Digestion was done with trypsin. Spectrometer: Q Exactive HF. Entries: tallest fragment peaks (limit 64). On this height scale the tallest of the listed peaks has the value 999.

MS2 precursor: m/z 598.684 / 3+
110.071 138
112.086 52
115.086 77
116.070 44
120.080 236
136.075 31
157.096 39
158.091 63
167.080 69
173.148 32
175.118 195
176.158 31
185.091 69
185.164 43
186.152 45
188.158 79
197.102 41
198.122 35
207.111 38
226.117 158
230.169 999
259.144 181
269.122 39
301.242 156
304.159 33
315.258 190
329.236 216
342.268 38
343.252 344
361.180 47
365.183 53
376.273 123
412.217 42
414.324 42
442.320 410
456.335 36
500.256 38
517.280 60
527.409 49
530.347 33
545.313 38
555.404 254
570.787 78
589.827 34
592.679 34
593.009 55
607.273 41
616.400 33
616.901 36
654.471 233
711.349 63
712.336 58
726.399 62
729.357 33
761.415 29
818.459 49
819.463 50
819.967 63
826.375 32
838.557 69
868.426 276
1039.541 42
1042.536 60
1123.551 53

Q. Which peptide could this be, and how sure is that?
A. [+229.1629]-IVIVPSLNPDGRER, 0.99

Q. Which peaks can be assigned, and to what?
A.
112.086: imm. R-NH3
157.096: internal PS-CO
158.091: y1-NH3
167.080: internal PS-H2O
175.118: y1
185.091: internal PS
230.169: cleaved tag
259.144: y4++
304.159: y2
315.258: a1
343.252: b1
365.183: y6++
412.217: internal PSLN
414.324: a2
442.320: b2
500.256: y4-NH3
517.280: y4
527.409: a3
555.404: b3
570.787: y10++
592.679: prec-H2O+++
593.009: prec-NH3+++
654.471: b4
711.349: y6-H2O
712.336: y6-NH3
726.399: y13++
729.357: y6
826.375: y7-NH3
838.557: b6
1123.551: y10-NH3

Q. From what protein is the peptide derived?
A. Carboxypeptidase D (Cpd, O89001, Mus musculus), residues 1027 to 1040; the same sequence is also encoded elsewhere (other genes: 1).